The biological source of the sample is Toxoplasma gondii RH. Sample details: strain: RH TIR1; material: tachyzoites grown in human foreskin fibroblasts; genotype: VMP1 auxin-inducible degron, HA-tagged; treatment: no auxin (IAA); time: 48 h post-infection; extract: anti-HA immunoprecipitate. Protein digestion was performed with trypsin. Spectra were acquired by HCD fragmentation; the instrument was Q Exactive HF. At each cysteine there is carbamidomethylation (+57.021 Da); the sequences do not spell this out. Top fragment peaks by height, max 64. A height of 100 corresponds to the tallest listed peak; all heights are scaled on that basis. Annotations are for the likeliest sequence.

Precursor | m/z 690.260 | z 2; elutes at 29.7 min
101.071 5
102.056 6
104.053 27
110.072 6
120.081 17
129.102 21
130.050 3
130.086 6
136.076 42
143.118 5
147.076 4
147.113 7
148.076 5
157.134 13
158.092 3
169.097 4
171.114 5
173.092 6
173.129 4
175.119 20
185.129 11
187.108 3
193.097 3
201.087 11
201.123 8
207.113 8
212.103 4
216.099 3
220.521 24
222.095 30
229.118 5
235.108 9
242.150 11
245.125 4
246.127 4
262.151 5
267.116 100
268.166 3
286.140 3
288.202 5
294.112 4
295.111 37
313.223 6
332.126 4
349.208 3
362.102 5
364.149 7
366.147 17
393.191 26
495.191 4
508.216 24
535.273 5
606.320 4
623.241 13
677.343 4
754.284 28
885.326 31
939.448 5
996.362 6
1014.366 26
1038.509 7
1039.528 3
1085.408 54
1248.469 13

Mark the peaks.
175.119 (y1 +R), 262.151 (y2 +S), 393.191 (y3 +M), 508.216 (y4 +D), 623.241 (y5 +D), 754.284 (y6 +M), 885.326 (y7 +M), 1014.366 (y8 +E), 1085.408 (y9 +A), 1248.469 (y10 +Y), 295.111 (b2 +MY), 366.147 (b3 +A), 495.191 (b4 +E), 158.092 (y1-NH3), 245.125 (y2-NH3), 996.362 (y8-H2O), 267.116 (a2), 173.092 (internal AE-CO), 201.087 (internal AE), 207.113 (internal YA-CO), 235.108 (internal YA), 332.126 (internal AEM), 362.102 (internal MDD), 364.149 (internal YAE), 102.056 (immonium E), 104.053 (immonium M), 136.076 (immonium Y)

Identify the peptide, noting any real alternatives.
MYAEMMDDMSR
Probability correct: 0.99

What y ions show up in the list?
y1, y2, y3, y4, y5, y6, y7, y8, y9 and y10.

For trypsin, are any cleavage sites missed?
No missed sites.

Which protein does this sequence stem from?
Heat shock protein 28 (BN1205_033900, B9PSE4), residues 56 to 66.

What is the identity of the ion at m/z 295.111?
mz=295.111; ion=b2; description=the first 2 residues (MY), charge 1+